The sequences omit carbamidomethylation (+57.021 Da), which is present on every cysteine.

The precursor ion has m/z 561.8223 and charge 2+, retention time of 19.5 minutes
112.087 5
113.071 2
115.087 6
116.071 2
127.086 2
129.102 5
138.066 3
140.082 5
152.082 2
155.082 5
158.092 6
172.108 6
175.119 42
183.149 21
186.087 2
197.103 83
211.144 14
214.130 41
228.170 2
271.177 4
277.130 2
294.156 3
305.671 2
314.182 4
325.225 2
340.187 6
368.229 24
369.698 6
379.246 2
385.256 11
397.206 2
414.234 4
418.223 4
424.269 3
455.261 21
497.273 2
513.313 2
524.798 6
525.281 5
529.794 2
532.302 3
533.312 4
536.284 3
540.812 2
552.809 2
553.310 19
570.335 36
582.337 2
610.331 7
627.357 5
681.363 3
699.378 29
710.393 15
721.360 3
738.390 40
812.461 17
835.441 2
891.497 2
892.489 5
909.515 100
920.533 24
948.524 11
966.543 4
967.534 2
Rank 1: GRPLEGQPLR (99%)
PTMs: none
Molecular formula: C48H83N17O14
Calculated mass: 1121.6305 Da
Matched intensity: 89%
Backbone bonds with an ion: 9 of 9
Neutral mass: 1121.630 Da
Order not shown by the fragments: none
What each peak is:
112.087 5 immonium R-NH3
113.071 2 unassigned
115.087 6 unassigned
116.071 2 unassigned
127.086 2 unassigned
129.102 5 unassigned
138.066 3 unassigned
140.082 5 unassigned
152.082 2 unassigned
155.082 5 unassigned
158.092 6 y1-NH3
172.108 6 unassigned
175.119 42 y1
183.149 21 internal PL-CO
186.087 2 internal GQ
197.103 83 b2-NH3
211.144 14 internal PL
214.130 41 b2
228.170 2 unassigned
271.177 4 y2-NH3
277.130 2 unassigned
294.156 3 b3-NH3
305.671 2 b6^2
314.182 4 unassigned
325.225 2 unassigned
340.187 6 internal PLE
368.229 24 y3-NH3
369.698 6 b7^2
379.246 2 unassigned
385.256 11 y3
397.206 2 internal PLEG
414.234 4 unassigned
418.223 4 b8^2
424.269 3 b4
455.261 21 y8^2
497.273 2 unassigned
513.313 2 y4
524.798 6 y9-NH3^2
525.281 5 unassigned
529.794 2 unassigned
532.302 3 unassigned
533.312 4 y9^2
536.284 3 b5-NH3
540.812 2 unassigned
552.809 2 unassigned
553.310 19 b5
570.335 36 y5
582.337 2 a6
610.331 7 b6
627.357 5 unassigned
681.363 3 y6-H2O
699.378 29 y6
710.393 15 a7
721.360 3 b7-NH3
738.390 40 b7
812.461 17 y7
835.441 2 b8
891.497 2 y8-H2O
892.489 5 y8-NH3
909.515 100 y8
920.533 24 a9
948.524 11 b9
966.543 4 unassigned
967.534 2 unassigned

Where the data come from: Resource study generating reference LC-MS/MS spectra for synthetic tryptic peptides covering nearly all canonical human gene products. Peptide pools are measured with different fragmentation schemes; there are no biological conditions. Experimental condition: run type: standard. Fragmentation type: HCD. Material: synthetic peptides.